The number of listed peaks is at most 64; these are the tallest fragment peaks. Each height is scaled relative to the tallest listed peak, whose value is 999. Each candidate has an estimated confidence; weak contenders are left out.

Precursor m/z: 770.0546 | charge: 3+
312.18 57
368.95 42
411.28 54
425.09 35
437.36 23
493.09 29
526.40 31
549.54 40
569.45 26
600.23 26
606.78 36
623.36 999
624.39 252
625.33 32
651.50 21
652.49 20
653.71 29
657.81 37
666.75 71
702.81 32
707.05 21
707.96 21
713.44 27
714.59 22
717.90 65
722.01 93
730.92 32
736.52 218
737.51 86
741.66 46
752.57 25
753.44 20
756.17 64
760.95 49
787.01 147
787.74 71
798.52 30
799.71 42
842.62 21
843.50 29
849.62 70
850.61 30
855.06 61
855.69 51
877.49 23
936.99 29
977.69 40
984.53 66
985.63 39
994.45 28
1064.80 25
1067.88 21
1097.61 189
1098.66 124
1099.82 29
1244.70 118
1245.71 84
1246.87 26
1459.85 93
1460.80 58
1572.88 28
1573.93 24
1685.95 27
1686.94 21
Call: (carb)-DYDYLDRLFSQIIPDVHR (highly likely)
Explained intensity: 72%
Cleavages seen: 12 of 17
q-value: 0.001
Organism: Acidithiobacillus caldus
Neutral mass: 2307.142 Da
Marked peaks:
- 368.95: y6^2
- 411.28: y3
- 437.36: b3
- 526.40: y4
- 549.54: b8^2
- 600.23: b4
- 623.36: y5
- 624.39: y5+i
- 713.44: b5
- 736.52: y6
- 737.51: y6+i
- 787.01: b12^2
- 798.52: y13^2
- 843.50: b13^2
- 849.62: y7
- 850.61: y7+i
- 855.06: y14^2
- 977.69: y8
- 984.53: b7
- 985.63: b7+i
- 1064.80: y9
- 1097.61: b8
- 1098.66: b8+i
- 1244.70: b9
- 1245.71: b9+i
- 1459.85: b11
- 1460.80: b11+i
- 1572.88: b12
- 1573.93: b12+i
- 1685.95: b13
- 1686.94: b13+i

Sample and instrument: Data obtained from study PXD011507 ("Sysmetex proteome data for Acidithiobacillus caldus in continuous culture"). Sampled organism(s): Acidithiobacillus caldus. Sample conditions: strain: DSM 8584; genome: GCF_000175575.2; setting: axenic continuous culture, 38 °C; medium: Mackintosh basal salt medium with 5 mM potassium tetrathionate, pH 2.0. Digestion enzyme: trypsin. The measurements used LTQ Orbitrap Elite as the mass spectrometer and CID for fragmentation. MS2 resolution: low (0.5 m/z tolerance).